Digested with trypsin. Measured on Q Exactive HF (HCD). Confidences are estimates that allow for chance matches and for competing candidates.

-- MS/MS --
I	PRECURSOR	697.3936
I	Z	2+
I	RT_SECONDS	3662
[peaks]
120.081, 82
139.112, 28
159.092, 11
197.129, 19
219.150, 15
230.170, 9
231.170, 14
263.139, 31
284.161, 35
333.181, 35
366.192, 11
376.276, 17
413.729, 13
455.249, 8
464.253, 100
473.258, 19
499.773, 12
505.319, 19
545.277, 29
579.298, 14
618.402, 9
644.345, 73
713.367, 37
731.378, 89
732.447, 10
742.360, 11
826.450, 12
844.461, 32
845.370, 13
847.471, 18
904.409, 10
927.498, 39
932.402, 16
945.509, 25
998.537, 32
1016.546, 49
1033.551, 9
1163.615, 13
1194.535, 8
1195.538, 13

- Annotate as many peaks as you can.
  231.17	y2 +VL
545.28	b3 +[TMT6plex]-EAD
644.35	b4 +V
731.38	b5 +S
844.46	b6 +L
945.51	b7 +T
1016.55	b8 +A
1163.62	b9 +F
713.37	b5-H2O
826.45	b6-H2O
927.50	b7-H2O
998.54	b8-H2O
120.08	imm(F)
230.17	tag ion

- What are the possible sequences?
    [TMT6plex]-EADVSLTAFVL 0.99